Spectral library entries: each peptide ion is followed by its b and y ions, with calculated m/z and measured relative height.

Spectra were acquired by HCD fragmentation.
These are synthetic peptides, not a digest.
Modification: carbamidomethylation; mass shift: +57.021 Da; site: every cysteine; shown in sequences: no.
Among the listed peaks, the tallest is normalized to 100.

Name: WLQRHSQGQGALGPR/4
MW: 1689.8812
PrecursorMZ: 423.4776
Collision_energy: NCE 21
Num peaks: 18
165.100 3 y3++
175.119 3 y1
221.642 10 y4++
272.172 12 y2
329.193 54 y3
374.525 6 b9+++
393.532 10 b10+++
417.211 3 b11+++
442.277 56 y4
468.744 2 b7++
497.254 3 b8++
506.264 4 b14+++
513.314 2 y5
561.284 10 b9++
570.336 4 y6
589.794 100 b10++
625.313 75 b11++
681.855 2 b12++

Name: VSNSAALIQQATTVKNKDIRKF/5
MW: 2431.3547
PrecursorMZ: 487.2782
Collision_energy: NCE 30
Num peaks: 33
166.086 100 y1
187.108 9 b2
282.187 37 y4++
294.181 7 y2
301.151 7 b3
388.183 19 b4
416.919 5 y10+++
450.282 9 y3
450.602 7 y11+++
459.220 16 b5
460.769 19 y7++
474.281 19 y12+++
524.817 26 y8++
530.257 37 b6
559.653 19 y14+++
563.366 47 y4
574.351 19 y9++
585.664 16 b17+++
597.348 35 y15+++
624.875 40 y10++
643.341 28 b7
675.399 56 y11++
678.393 26 y5
710.917 74 y12++
711.411 58 y19+++
756.425 5 b8
756.923 7 b15++
774.946 70 y13++
806.488 12 y6
838.976 28 y14++
895.518 12 y15++
920.531 16 y7
1048.626 9 y8

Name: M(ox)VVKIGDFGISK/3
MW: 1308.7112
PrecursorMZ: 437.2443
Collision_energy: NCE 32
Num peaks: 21
147.113 42 y1
174.118 1 y3++
202.629 1 y4++
234.145 100 y2
247.111 11 b2
276.163 9 y5++
346.180 14 b3
347.229 15 y3
404.250 68 y4
418.729 1 y8++
474.274 11 b4
482.777 32 y9++
532.311 12 y10++
551.319 45 y5
581.845 2 y11++
666.346 10 y6
723.367 48 y7
759.407 2 b7
836.451 41 y8
963.497 1 b9
964.546 6 y9

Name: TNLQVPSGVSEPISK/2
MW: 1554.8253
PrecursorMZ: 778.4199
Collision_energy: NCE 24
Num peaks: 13
216.098 10 b2
234.145 1 y2
329.182 8 b3
444.282 8 y4
457.241 3 b4
500.769 3 y10++
550.303 2 y11++
556.309 5 b5
660.356 3 y6
816.446 3 y8
903.478 2 y9
1000.531 100 y10
1099.599 14 y11

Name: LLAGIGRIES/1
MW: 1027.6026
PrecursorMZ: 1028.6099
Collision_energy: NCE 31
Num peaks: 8
227.175 7 b2
355.234 52 b4
468.318 16 b5
681.441 58 b7
731.405 11 y7
794.525 9 b8
802.442 15 y8
923.567 100 b9

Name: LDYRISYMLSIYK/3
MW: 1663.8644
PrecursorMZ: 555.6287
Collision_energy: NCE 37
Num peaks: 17
147.113 57 y1
229.118 16 b2
274.645 3 b4++
310.176 100 y2
423.260 14 y3
510.292 45 y4
548.283 12 b4
623.376 34 y5
637.352 3 y10++
661.367 3 b5
718.884 31 y11++
748.399 24 b6
754.417 22 y6
776.397 18 y12++
911.462 29 b7
1042.503 23 b8
1242.619 10 b10

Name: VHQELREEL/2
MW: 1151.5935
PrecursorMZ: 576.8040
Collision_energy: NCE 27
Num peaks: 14
237.135 64 b2
365.193 11 b3
446.735 2 b7++
494.236 3 b4
511.257 17 b8++
527.270 94 y8++
546.288 5 y4
607.320 2 b5
659.372 10 y5
763.421 2 b6
788.415 21 y6
916.473 100 y7
1021.506 1 b8
1053.532 3 y8

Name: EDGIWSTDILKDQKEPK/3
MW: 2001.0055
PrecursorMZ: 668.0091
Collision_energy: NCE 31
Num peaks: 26
147.113 7 y1
244.166 71 y2
245.077 11 b2
302.098 31 b3
373.208 5 y3
415.182 5 b4
436.745 2 y7++
493.287 3 y8++
501.303 2 y4
549.830 6 y9++
601.262 1 b5
607.343 6 y10++
629.362 9 y5
657.867 16 y11++
701.383 66 y12++
744.389 9 y6
794.422 100 y13++
850.965 4 y14++
872.484 9 y7
879.475 12 y15++
936.989 3 y16++
985.568 8 y8
1098.652 3 y9
1213.679 2 y10
1314.726 2 y11
1401.758 2 y12

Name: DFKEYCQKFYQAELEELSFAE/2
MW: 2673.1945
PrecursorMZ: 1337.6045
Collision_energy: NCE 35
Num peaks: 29
148.060 28 y1
219.098 80 y2
263.103 16 b2
366.166 39 y3
391.198 28 b3
453.198 22 y4
520.240 100 b4
566.282 19 y5
683.304 79 b5
695.325 13 y6
705.313 9 b10++
769.343 12 b11++
804.861 18 b12++
824.367 5 y7
843.334 30 b6
869.383 43 b13++
925.925 28 b14++
971.393 31 b7
990.446 43 b15++
1054.967 43 b16++
1099.488 25 b8
1111.509 12 b17++
1137.531 5 y10
1155.025 8 b18++
1206.557 3 y19++
1228.559 17 b19++
1246.556 22 b9
1264.078 4 b20++
1409.620 10 b10

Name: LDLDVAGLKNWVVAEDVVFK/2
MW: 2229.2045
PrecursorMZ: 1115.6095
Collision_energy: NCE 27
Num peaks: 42
147.113 20 y1
229.118 16 b2
294.181 100 y2
342.202 8 b3
393.250 50 y3
457.229 28 b4
492.318 47 y4
556.298 23 b5
607.345 29 y5
613.332 10 b11++
627.335 24 b6
684.356 34 b7
712.401 12 b13++
736.388 19 y6
747.919 15 b14++
797.440 38 b8
807.425 42 y7
837.964 31 y15++
869.954 93 b16++
887.499 55 y16++
906.493 38 y8
919.488 29 b17++
925.535 9 b9
945.012 16 y17++
969.023 20 b18++
1001.554 93 y18++
1005.562 24 y9
1039.578 18 b10
1191.641 29 y10
1225.658 16 b11
1305.684 72 y11
1324.726 30 b12
1423.794 19 b13
1433.779 46 y12
1494.832 8 b14
1546.863 13 y13
1603.884 36 y14
1623.874 8 b15
1674.921 29 y15
1738.901 19 b16
1837.969 8 b17
1937.038 13 b18